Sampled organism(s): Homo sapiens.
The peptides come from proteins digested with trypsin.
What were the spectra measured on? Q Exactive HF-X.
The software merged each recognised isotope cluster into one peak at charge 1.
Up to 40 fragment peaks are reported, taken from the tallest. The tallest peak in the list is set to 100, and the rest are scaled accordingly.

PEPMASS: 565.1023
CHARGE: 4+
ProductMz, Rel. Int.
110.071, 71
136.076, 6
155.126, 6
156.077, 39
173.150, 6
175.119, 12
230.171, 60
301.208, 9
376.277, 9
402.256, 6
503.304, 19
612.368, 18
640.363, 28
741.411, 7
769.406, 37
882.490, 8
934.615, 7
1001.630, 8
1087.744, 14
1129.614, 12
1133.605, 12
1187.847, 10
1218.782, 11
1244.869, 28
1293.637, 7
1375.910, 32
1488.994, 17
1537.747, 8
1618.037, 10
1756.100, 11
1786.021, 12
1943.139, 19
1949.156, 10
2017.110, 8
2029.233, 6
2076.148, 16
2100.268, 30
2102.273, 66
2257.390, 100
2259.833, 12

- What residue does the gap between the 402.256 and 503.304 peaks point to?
  The two peaks differ by 101.048; this matches threonine (T), residue mass 101.048.

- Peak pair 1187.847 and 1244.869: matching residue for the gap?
  The gap comes to 57.022. The residue that fits is glycine (G), residue mass 57.021.

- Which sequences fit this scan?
  [TMT6plex]-ATTHEIMGPK[TMT6plex]K[TMT6plex]K[TMT6plex]
ID confidence: firm

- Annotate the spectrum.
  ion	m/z
immonium H	110.07
intact tag	230.17
b(1)	301.21
y(1)	376.28
b(2)	402.26
b(3)	503.30
a(4)	612.37
b(4)	640.36
a(5)	741.41
b(5)	769.41
b(6)	882.49
y(4)	1187.85
y(5)	1244.87
y(6)	1375.91
y(7)	1488.99
y(8)	1618.04
prec	2257.39

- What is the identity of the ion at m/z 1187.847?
  The ion observed at m/z 1187.847 is y(4). It represents the last 4 residues (PKKK), charge 1+.

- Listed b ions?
  b1, b2, b3, b4, b5 and b6.

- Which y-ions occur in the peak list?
  y1, y4, y5, y6, y7 and y8.